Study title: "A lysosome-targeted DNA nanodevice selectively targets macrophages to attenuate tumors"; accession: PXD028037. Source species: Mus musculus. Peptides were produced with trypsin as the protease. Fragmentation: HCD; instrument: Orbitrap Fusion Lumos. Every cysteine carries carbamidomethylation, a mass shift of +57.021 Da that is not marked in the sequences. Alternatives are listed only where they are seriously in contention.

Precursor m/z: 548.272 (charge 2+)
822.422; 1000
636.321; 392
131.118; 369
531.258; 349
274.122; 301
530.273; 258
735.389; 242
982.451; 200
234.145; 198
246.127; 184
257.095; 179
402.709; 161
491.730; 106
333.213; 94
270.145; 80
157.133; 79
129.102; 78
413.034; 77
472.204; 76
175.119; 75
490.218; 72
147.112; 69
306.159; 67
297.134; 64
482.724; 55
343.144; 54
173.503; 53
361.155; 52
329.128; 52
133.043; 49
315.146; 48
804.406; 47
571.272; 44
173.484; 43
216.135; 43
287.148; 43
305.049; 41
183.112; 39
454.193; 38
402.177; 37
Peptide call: LCSVSSEVSK, probability 99%
Molecular formula: C44H78N12O18S | Calculated mass: 1094.5278 Da | Matched intensity: 60% | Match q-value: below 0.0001 | Species: Mus musculus
Explained peaks: 129.102 [y1-H2O], 133.043 [imm. C(cam)], 147.112 [y1], 216.135 [y2-H2O], 234.145 [y2], 246.127 [a2], 274.122 [b2], 333.213 [y3], 343.144 [b3-H2O], 361.155 [b3], 402.709 [y8-H2O++], 482.724 [y9-H2O++], 491.730 [y9++], 636.321 [y6], 735.389 [y7], 804.406 [y8-H2O], 822.422 [y8], 982.451 [y9]